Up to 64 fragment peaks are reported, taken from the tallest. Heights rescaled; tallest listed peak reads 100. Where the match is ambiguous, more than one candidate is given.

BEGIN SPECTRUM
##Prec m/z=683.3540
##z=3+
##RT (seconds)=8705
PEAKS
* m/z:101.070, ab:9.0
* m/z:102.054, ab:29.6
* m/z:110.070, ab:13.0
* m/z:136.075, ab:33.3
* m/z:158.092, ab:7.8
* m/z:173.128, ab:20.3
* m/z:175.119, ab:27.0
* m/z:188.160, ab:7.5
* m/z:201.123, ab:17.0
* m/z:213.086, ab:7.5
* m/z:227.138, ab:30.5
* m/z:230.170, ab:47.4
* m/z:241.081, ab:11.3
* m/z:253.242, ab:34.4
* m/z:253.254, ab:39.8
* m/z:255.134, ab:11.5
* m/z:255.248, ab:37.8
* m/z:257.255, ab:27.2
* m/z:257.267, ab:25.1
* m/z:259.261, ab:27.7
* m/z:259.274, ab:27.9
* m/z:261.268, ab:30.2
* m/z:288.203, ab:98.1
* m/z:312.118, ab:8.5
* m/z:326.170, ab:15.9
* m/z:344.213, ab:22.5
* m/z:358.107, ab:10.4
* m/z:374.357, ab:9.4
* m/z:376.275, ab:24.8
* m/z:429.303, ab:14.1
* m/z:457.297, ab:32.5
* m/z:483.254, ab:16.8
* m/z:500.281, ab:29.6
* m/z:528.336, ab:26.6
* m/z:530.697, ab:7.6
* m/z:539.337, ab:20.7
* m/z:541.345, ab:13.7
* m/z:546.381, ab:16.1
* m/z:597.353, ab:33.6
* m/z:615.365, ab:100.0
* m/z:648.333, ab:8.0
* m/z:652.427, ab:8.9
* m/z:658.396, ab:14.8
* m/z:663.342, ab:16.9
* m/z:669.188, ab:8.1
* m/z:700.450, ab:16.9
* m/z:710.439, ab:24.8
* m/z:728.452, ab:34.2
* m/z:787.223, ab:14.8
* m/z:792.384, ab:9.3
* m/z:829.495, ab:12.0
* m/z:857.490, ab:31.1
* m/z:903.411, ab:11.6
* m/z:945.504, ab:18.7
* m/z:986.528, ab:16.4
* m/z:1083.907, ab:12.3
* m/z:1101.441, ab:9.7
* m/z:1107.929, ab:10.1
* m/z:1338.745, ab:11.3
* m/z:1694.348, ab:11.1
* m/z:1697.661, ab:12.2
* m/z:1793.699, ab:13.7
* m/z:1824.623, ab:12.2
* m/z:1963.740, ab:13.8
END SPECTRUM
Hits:
#1 (tmt)-NIASLEEAAQEYPDLR, firm, 99%
Mods: a TMT 6/10/11-plex tag on the N-terminus
Elemental formula: C86[13C]4H143N22[15N]O31
Theoretical neutral mass: 2047.0425 Da
Bonds covered: 12 of 15
Order not shown by the fragments: A8-Q10, P13-D14
Assigned peaks:
101.070,imm. Q
102.054,imm. E
136.075,imm. Y
158.092,y1-17
173.128,SL-28 internal
175.119,y1
201.123,SL internal
213.086,PD internal
230.170,cleaved tag
288.203,y2
326.170,PDL internal
344.213,b1
429.303,a2
457.297,b2
483.254,y4-17
500.281,y4
528.336,b3
597.353,b4-18
615.365,b4
663.342,y5
700.450,a5
710.439,b5-18
728.452,b5
792.384,y6
829.495,a6
857.490,b6
903.411,y7-17
986.528,b7

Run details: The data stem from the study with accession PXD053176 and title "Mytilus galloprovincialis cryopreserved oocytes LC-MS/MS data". The sample analysed here came from Mytilus galloprovincialis. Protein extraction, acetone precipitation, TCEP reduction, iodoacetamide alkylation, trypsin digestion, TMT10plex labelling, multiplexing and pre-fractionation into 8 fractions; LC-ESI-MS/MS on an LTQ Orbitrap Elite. Experimental condition: material: oocytes; multiplexed conditions: seawater control, DMSO 1.5 M, ethylene glycol 1.5 M, each cryoprotectant with flash freezing or monitored slow freezing; fraction: 3. Protease for the digest: trypsin. The instrument in this experiment was LTQ Orbitrap Elite.